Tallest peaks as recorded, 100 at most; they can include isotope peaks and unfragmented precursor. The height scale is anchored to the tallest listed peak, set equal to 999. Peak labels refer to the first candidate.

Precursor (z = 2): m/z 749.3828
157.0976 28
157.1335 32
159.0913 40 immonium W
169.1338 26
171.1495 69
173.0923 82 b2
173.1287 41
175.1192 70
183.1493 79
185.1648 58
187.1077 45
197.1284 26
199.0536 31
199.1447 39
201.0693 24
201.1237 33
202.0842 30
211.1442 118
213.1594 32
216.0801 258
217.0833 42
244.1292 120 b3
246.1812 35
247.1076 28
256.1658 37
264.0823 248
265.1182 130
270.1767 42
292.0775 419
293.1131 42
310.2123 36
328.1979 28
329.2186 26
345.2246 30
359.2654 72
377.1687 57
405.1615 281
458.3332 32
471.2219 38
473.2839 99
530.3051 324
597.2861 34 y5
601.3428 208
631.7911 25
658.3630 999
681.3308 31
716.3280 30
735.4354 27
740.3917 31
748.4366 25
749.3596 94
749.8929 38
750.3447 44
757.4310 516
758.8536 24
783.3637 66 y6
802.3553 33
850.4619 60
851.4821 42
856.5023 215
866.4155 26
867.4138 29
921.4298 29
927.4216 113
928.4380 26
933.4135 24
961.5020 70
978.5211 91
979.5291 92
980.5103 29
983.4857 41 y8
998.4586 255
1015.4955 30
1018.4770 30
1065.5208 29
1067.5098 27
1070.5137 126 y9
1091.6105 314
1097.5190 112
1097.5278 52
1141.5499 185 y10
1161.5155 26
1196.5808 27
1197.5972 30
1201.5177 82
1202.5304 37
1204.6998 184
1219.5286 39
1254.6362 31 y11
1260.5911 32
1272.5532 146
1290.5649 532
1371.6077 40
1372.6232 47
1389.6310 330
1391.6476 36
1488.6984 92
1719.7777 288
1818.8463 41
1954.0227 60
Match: TAAIASSIWSAYEK (confidence 90%)
PTMs: none
Chemical formula: C68H104N16O22
Calculated monoisotopic mass: 1496.7511 Da
Cleavages seen: 7 of 13
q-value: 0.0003
Protein match: Roadblock/LAMTOR2 domain-containing protein (NEMVEDRAFT_v1g233061, A7SDX4)
Taxon: Nematostella vectensis
Precursor neutral mass: 1496.751 Da
Residues the ladder does not order: T1-A2, S7-I8, S10-K14

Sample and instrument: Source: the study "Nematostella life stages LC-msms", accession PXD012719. Sample organism: Nematostella vectensis. Digest: trypsin. Mass spectrometer used: Q Exactive. Fragments with a clear isotope pattern were recalculated as singly charged ions.